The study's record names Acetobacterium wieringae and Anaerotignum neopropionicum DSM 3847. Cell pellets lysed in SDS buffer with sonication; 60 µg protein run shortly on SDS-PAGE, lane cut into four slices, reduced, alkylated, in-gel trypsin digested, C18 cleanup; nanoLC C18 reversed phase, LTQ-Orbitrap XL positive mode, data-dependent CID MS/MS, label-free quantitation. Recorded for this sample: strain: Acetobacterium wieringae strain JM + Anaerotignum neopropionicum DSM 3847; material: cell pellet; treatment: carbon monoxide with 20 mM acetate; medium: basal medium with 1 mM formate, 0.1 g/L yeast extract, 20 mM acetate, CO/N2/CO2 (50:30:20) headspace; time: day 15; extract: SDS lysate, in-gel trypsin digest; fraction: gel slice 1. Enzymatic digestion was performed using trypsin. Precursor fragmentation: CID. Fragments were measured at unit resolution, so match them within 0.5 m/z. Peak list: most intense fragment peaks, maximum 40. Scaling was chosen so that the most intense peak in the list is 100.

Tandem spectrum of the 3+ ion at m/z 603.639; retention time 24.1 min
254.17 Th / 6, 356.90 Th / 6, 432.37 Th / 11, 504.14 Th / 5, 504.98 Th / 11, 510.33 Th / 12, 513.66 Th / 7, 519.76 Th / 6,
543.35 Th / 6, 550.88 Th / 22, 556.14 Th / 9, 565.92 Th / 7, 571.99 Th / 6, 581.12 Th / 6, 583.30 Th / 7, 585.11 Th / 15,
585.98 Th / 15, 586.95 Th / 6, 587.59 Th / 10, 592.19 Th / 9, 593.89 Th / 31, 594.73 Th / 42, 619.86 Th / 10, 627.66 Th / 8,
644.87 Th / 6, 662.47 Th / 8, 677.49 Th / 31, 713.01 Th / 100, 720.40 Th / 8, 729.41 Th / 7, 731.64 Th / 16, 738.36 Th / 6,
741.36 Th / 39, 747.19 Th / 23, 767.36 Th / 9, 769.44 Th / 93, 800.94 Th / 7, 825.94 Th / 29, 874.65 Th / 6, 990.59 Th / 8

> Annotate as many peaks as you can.
510.33 → y_4
767.36 → y_6
504.98 → y_8^2+
619.86 → y_10^2+
677.49 → y_11^2+
713.01 → y_12^2+
769.44 → y_13^2+
825.94 → y_14^2+
731.64 → b_13^2+
990.59 → y_8-H2O
254.17 → b_3-H2O
543.35 → a_6

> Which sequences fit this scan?
GTIIADDDLKEQYATR (prob. 0.99)

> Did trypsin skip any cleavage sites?
1 altogether: after K10.

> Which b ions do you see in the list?
b13.